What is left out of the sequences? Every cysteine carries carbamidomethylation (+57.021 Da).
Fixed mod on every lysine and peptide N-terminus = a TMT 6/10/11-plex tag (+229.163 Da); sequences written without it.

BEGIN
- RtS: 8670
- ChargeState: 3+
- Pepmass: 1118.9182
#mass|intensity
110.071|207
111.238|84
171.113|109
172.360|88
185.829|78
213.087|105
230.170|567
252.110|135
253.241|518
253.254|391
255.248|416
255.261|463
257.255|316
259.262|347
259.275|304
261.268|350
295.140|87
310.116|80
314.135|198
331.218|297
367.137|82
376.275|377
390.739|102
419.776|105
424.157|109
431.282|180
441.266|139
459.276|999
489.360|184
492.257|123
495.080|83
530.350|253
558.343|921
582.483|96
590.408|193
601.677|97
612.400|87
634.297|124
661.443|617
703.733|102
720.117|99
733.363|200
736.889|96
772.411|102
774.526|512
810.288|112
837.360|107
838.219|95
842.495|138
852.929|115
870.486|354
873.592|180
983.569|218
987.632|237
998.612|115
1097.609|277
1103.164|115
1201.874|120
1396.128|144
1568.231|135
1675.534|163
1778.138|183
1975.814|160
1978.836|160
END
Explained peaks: [(376.28, "y1 +K"), (489.36, "y2 +I"), (590.41, "y3 +T"), (661.44, "y4 +A"), (774.53, "y5 +I"), (873.59, "y6 +V"), (987.63, "y7 +N"), (331.22, "b1 +T"), (459.28, "b2 +Q"), (558.34, "b3 +V"), (870.49, "b6 +PTN"), (983.57, "b7 +L"), (1097.61, "b8 +N"), (441.27, "b2-H2O"), (431.28, "a2"), (530.35, "a3"), (842.50, "a6"), (171.11, "LG internal"), (213.09, "PD internal"), (252.11, "HN internal"), (310.12, "GDH internal"), (314.14, "PDT internal"), (367.14, "DHN internal"), (424.16, "GDHN internal"), (634.30, "PLGDHN internal"), (110.07, "imm. H"), (230.17, "intact tag")]
Interpretation: TQVPTNLNPDTYCDPLGDHNVIATIK (confidence 0.99)
PTMs: only the fixed ones; Formula: C141[13C]8H238N36[15N]2O47S; Monoisotopic mass: 3353.7331 Da; Precursor mass error: -0.1 ppm; Bonds covered: 13 of 25; Protein: Nicastrin (MGAL_10B068740, A0A8B6DPC2); Species: Mytilus galloprovincialis

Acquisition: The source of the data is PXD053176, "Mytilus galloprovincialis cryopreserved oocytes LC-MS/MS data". Taxonomy: Mytilus galloprovincialis. Recorded for this sample: material: oocytes; multiplexed conditions: seawater control, DMSO 1.5 M, ethylene glycol 1.5 M, each cryoprotectant with flash freezing or monitored slow freezing; fraction: 5. Enzyme: trypsin. The spectra were recorded on LTQ Orbitrap Elite.